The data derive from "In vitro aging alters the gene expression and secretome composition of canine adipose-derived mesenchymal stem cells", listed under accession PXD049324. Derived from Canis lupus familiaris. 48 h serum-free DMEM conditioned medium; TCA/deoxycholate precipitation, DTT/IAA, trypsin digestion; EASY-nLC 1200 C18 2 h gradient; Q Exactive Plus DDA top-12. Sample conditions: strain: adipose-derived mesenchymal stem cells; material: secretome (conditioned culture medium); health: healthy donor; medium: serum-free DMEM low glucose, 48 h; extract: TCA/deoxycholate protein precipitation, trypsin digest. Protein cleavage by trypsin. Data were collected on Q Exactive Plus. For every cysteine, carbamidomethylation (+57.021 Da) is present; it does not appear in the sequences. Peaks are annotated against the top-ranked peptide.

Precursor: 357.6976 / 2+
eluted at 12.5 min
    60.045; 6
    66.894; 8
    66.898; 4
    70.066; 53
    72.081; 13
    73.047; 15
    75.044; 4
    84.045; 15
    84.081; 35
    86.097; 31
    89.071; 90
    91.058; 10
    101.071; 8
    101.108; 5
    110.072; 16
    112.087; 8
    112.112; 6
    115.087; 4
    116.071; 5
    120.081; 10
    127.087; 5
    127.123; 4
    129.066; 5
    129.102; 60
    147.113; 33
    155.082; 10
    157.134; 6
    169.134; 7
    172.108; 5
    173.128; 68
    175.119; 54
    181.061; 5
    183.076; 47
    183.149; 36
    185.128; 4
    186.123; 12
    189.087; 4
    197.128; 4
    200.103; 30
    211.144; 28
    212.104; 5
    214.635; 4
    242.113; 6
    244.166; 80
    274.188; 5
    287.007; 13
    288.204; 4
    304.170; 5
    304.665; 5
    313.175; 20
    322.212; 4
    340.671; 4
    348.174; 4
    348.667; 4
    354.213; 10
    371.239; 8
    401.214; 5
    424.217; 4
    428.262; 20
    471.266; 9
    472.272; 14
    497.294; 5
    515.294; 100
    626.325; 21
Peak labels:
175.119: y1+
274.188: y2+
371.239: y3+
428.262: y4+
214.635: y4++
515.294: y5+
200.103: b2+
354.213: y3-NH3+
626.325: y6-NH3+
313.175: y6-H2O++
183.076: b2-NH3+
172.108: a2+
242.113: internal-SGP
60.045: immonium S
70.066: immonium P
72.081: immonium V
84.045: immonium Q-NH3
101.071: immonium Q
112.087: immonium R-NH3
Proposed peptide: AQSGPVR
Chance of being right: 0.98
Next best: -
Modifications: none; Matched intensity: 38%; Backbone bonds with an ion: 5 of 6; Protein match: Adenylyl cyclase-associated protein (CAP1, A0A8C0YXX5); Location: 288-294